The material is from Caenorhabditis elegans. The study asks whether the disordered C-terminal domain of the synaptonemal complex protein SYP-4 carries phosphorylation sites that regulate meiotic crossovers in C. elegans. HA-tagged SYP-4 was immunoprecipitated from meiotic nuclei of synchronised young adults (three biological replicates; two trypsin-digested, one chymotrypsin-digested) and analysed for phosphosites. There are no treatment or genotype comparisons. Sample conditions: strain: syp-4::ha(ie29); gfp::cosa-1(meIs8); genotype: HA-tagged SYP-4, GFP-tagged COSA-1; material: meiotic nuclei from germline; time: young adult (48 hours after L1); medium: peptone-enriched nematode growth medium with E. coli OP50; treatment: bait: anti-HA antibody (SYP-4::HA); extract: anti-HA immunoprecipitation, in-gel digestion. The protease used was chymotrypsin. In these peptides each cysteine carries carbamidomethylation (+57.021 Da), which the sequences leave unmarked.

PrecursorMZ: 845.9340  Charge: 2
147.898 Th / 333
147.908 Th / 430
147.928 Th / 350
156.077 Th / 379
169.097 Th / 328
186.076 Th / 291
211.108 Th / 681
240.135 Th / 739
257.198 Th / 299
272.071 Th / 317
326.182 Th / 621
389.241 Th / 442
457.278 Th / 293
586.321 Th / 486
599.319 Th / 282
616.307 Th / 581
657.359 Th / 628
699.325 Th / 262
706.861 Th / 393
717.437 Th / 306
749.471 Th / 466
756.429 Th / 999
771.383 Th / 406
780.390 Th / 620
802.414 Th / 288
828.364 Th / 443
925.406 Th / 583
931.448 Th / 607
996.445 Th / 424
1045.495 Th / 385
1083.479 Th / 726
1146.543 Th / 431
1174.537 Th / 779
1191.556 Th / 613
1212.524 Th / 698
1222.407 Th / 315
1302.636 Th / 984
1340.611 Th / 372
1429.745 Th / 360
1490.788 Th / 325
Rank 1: RIGSSDVSENEKKEL
P(correct): 99%
Modifications: none
Intensity explained: 31%
Bonds covered: 7 of 14
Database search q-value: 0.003
Source protein: phenylalanine--tRNA ligase (fars-1, Q9GYS8)
Protein positions: 201-215
Precursor neutral mass: 1689.853 Da
Order not shown by the fragments: R1-D6, V7-S8, K13-E14
Marked peaks:
ion	m/z
y3	389.241
b6	616.307
b13-H2O 2+	706.861
b14-H2O 2+	771.383
b14 2+	780.390
b8	802.414
b9	931.448
b10	1045.495
a11	1146.543
b11	1174.537
b12	1302.636